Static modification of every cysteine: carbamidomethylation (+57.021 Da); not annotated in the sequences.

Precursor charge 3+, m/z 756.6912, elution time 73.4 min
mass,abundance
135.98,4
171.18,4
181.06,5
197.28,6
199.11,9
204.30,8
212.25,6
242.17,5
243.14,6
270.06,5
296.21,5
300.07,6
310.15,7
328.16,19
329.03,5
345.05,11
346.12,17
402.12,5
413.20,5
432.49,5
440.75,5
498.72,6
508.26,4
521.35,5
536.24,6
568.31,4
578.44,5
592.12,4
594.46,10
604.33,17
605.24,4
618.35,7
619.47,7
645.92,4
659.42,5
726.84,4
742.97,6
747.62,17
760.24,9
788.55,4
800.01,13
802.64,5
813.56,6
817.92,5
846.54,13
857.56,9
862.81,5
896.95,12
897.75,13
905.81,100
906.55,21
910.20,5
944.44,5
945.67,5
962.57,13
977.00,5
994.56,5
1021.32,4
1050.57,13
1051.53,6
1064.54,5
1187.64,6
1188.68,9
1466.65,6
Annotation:
| m/z | ion |
|---|---|
| 135.98 | imm Y |
| 199.11 | b2-H2O |
| 328.16 | b3-H2O or y3-NH3 |
| 345.05 | y3 |
| 346.12 | b3 |
| 594.46 | y11++ |
| 604.33 | y16+++ |
| 618.35 | y6 |
| 747.62 | y7 |
| 800.01 | y14++ |
| 846.54 | y8 |
| 905.81 | y16++ |
| 1050.57 | y10 |
| 1051.53 | y10 13C |
| 1064.54 | b9-NH3 |
| 1187.64 | y11 |
Shortlist:
1. ESELPNFTYHGFVEGTDLGR: 99%
Mods: none; Theoretical neutral mass: 2267.0495 Da; Precursor error: +1.0 ppm; Intensity explained: 47%; Backbone bonds with an ion: 9 of 19; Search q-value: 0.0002; Residues whose order the peaks leave open: E1-E3, P5-N6, F7-Y9, G11-F12, G15-D17, L18-R20

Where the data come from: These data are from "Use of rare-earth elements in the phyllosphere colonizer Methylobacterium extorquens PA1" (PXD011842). The sample is from Methylorubrum extorquens PA1. Sample details: strain: PA1; material: bacterial cells. The proteins had been digested by trypsin. Instrument: Orbitrap Fusion; fragmentation: HCD. The fragment scans are low resolution (about ±0.5 m/z).